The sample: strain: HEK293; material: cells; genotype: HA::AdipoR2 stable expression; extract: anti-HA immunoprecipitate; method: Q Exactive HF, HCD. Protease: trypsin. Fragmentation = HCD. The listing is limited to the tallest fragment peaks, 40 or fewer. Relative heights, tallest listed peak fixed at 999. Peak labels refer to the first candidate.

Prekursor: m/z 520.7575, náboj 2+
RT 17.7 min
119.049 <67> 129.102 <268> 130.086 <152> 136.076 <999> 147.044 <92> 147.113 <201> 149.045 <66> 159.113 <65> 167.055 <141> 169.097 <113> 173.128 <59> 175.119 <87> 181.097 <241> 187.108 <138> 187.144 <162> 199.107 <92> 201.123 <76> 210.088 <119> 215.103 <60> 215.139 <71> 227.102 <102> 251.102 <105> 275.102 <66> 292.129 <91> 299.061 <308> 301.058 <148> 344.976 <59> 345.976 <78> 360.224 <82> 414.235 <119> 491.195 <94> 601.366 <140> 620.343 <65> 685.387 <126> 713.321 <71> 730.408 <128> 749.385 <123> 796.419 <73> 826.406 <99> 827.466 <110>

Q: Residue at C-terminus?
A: It is lysine (K).

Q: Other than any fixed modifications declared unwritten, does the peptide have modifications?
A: Yes, the peptide is modified: oxidation on M5.

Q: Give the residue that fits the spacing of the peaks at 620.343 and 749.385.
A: The observed gap, 129.042, agrees with the residue mass of glutamate (E), 129.043.

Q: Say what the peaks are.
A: 129.102 = y1-H2O, 130.086 = y1-NH3, 136.076 = Imm-Y, 147.113 = y1, 275.102 = b2-NH3, 292.129 = b2, 360.224 = y3, 620.343 = y5, 685.387 = y6-CH4SO, 749.385 = y6

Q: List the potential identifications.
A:
1) YQELM(ox)NVK (firm, 99%)

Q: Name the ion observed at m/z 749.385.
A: Ion: y6. m/z: 749.385. Corresponds to the last 6 residues (ELMNVK), charge 1+.

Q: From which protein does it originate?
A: Keratin, type II cytoskeletal 79 (KRT79, Q5XKE5, Homo sapiens), residues 429 to 436 (not unique: other genes encoding it, 8).